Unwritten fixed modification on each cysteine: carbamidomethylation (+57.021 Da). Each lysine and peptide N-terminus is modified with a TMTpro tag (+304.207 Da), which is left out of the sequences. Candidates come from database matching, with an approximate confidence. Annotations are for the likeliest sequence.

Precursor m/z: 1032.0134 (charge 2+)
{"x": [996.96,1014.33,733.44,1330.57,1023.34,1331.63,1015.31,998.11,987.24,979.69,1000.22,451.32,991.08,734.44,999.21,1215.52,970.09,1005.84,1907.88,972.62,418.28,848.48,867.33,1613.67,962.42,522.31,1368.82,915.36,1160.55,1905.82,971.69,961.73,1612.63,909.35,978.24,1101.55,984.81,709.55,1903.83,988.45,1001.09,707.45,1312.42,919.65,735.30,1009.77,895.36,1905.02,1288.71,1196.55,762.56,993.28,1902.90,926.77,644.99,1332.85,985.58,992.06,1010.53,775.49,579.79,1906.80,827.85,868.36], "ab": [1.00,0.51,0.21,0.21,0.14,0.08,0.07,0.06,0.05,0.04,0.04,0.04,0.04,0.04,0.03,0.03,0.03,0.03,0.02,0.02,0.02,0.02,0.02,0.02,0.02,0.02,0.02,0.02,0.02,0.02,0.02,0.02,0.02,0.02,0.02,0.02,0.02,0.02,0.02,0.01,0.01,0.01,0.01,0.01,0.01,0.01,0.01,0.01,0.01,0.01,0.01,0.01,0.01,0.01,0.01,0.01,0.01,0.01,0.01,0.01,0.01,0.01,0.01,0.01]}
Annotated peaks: 418.28 [b1]; 451.32 [y1]; 522.31 [y2]; 733.44 [y4]; 734.44 [y4+i]; 848.48 [y5]; 867.33 [b4]; 868.36 [b4+i]; 1023.34 [precursor-H2O²⁺]; 1215.52 [b7]; 1330.57 [b8]; 1331.63 [b8+i]
Candidate sequences:
1) LCECSFNDPNAK - 99%
Modified residues: only the fixed ones; Elemental formula: C75[13C]14H141N19[15N]4O28S2; Monoisotopic mass: 2062.0109 Da; Precursor error: +0.7 ppm; Share of listed intensity explained: 25%; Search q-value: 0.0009; Species: Homo sapiens

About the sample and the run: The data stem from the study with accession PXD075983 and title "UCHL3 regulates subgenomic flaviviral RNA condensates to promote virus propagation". Taxonomy: Homo sapiens. Conditions of this sample: strain: HEK293; material: streptavidin pulldown of cell lysate; extract: biotinylated proteins (BASU proximity labelling, streptavidin enrichment); mixed conditions: ZIKV sfRNA-BoxB or control RNA motif, Zika virus or mock infection. Proteins were subjected to digestion with trypsin. Instrument: Q Exactive HF; fragmentation: CID. Fragment masses are of low resolution, good to about 0.5 m/z.